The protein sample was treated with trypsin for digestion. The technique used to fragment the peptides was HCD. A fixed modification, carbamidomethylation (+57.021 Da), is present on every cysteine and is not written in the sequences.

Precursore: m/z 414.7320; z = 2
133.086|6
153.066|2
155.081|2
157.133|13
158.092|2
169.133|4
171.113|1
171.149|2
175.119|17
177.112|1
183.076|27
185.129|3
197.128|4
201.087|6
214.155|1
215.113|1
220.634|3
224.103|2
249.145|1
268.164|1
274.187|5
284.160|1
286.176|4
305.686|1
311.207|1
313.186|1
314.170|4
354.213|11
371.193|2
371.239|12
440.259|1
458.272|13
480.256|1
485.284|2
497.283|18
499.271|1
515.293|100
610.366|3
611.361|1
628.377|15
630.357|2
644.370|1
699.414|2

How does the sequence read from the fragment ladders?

The 2+ precursor ion, m/z 414.7320, has neutral mass 827.449 Da.

y-ion series, C-terminus onward, starting at 19.018 (water plus a proton):
y1 175.119: +156.101 = R
y2 274.187: +99.068 = V
y3 371.239: +97.052 = P
y4 458.272: +87.033 = S
y5 515.293: +57.021 = G
y6 628.377: +113.084 = L/I
y7 699.414: +71.037 = A
MH+ minus the last y ion: 129.04 = a gap consistent with E

b series, N-terminal residue first, counted from a proton (1.007):
b2 201.087: +200.080 = perhaps A + E (order unknown)
b3 314.170: +113.083 = L/I
b4 371.193: +57.023 = G

The steps fix [gap 129.04]ALGSPVR, where a mass stands for residues that they leave open. I and L are not distinguished.

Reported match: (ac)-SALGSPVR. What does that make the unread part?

The gap of 129.04 is (ac)-S, calculated 129.043.
Peptide mass: 827.450 Da (calculated).

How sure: firm
Fragment ions:
157.13 int(AL-28)
158.09 y1-17
169.13 int(PV-28)
171.11 int(LG)
175.12 y1
183.08 b2-18
185.13 int(AL)
197.13 int(PV)
201.09 b2
220.63 y4-18^2
249.15 y5-18^2
274.19 y2
284.16 int(SPV)
286.18 a3
305.69 y6-18^2
314.17 b3
354.21 y3-17
371.19 b4
371.24 y3
440.26 y4-18
458.27 y4
497.28 y5-18
515.29 y5
610.37 y6-18
628.38 y6
699.41 y7